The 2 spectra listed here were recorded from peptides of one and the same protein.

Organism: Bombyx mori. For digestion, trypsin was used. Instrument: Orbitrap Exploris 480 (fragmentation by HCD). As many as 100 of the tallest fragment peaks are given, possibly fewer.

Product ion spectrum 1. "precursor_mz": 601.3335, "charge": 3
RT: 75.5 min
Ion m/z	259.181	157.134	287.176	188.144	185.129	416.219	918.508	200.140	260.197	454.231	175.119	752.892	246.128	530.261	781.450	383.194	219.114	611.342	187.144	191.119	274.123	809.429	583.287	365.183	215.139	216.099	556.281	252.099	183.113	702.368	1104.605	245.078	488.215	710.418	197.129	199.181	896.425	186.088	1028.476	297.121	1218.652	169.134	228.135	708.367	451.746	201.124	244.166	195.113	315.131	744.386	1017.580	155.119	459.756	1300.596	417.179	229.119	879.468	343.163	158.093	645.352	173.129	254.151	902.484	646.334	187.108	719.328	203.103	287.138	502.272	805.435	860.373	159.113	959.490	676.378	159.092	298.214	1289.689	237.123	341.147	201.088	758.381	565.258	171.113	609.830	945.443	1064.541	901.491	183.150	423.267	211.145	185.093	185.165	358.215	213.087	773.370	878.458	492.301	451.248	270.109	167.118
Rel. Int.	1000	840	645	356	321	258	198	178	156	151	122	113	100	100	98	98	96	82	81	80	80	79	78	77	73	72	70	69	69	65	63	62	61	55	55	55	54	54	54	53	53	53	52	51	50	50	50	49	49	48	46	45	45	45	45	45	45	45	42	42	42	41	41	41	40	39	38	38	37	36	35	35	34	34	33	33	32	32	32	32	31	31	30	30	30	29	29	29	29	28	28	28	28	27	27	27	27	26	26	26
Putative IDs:
* AILTNANSVHAVSTYLK (0.99)
Fragment matches:
157.13 a(2)
167.12 b(2)-H2O
185.13 b(2)
260.20 y(2)
287.14 int(TNA)
298.21 b(3)
423.27 y(3)
451.25 y(8)-NH3²⁺
459.76 y(8)²⁺
502.27 b(10)-H2O²⁺
609.83 y(11)²⁺
611.34 y(5)
645.35 y(12)²⁺
702.37 y(13)²⁺
710.42 y(6)
744.39 y(14)-NH3²⁺
752.89 y(14)²⁺
781.45 y(7)
809.43 y(15)²⁺
901.49 y(8)-NH3
918.51 y(8)
1017.58 y(9)
1104.61 y(10)
1218.65 y(11)
1289.69 y(12)

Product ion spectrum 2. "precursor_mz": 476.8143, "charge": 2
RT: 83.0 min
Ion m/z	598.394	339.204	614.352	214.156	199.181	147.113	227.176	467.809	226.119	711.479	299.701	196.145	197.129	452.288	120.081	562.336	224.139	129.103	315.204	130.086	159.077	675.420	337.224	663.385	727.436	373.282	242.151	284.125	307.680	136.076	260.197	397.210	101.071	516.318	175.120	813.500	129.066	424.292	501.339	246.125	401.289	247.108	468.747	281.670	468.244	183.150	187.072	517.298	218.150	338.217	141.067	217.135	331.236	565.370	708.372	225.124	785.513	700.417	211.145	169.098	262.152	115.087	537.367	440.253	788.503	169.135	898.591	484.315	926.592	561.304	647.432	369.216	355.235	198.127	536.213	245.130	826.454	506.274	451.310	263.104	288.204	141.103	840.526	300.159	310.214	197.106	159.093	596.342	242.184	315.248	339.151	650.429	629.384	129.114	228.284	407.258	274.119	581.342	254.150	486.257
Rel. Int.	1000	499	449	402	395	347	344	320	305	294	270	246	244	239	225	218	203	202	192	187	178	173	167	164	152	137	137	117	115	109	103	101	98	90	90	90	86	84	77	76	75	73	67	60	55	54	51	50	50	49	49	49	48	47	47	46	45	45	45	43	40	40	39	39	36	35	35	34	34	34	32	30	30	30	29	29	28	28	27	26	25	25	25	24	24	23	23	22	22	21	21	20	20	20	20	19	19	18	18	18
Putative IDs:
* QIIPQLIK (0.99)
Fragment matches:
101.07 a(1)
129.10 y(1)-H2O
130.09 y(1)-NH3
147.11 y(1)
183.15 int(IP-CO)
199.18 int(II-CO)
211.15 int(IP)
214.16 a(2)
224.14 b(2)-H2O
225.12 b(2)-NH3
226.12 int(PQ)
227.18 int(II)
242.15 b(2)
260.20 y(2)
299.70 y(5)²⁺
337.22 b(3)-H2O
339.20 int(IPQ)
355.24 b(3)
373.28 y(3)
424.29 a(4)
452.29 b(4)
467.81 p-H2O²⁺
484.32 y(4)-NH3
501.34 y(4)
562.34 b(5)-H2O
598.39 y(5)
675.42 b(6)-H2O
711.48 y(6)
788.50 b(7)-H2O

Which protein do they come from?
L-lactate dehydrogenase (LDH, A7LBQ0).

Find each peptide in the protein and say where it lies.
QIIPQLIK (118-125), AILTNANSVHAVSTYLK (261-277).

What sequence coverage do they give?
25 of its 331 residues (8%).